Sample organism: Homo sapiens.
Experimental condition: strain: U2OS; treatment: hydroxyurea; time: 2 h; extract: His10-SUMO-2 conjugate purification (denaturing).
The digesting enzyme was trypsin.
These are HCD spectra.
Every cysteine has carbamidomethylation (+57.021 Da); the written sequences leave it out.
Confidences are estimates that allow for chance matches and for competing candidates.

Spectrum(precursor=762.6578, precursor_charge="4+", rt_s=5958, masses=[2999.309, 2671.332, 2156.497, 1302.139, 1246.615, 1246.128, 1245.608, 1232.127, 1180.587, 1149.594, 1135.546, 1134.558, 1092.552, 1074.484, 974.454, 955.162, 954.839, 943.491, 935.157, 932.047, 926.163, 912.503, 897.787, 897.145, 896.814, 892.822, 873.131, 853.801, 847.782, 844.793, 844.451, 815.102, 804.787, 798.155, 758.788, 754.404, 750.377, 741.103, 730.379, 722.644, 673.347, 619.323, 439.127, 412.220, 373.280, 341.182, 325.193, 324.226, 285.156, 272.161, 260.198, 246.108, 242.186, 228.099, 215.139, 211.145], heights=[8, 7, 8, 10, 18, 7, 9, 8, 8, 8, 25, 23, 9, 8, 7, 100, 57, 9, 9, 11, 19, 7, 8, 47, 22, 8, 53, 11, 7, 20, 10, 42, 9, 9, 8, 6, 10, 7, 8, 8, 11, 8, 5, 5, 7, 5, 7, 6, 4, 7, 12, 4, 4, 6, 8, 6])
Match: AISSASSPQSPGDALRRVFECISSGIILK picked at isotope +1 (90%)
Modified residues: only the fixed ones
Elemental formula: C131H220N38O43S
Calculated monoisotopic mass: 3045.5917 Da
Intensity explained: 35%
From protein: Zinc finger RNA-binding protein (ZFR, Q96KR1)
Position in protein: 954-982
Neutral mass: 3046.602 Da (M+1 peak)
Ion assignments: int(SSA-H2O) = 228.10; y2-H2O = 242.19; int(SSA) = 246.11; y2 = 260.20; b3 = 272.16; b4-H2O = 341.18; y3 = 373.28; b5-H2O = 412.22; y22 3+ = 815.10; y24 3+ = 873.13; y25 3+ = 896.81; y25 3+ 13C = 897.15; y27 3+ = 954.84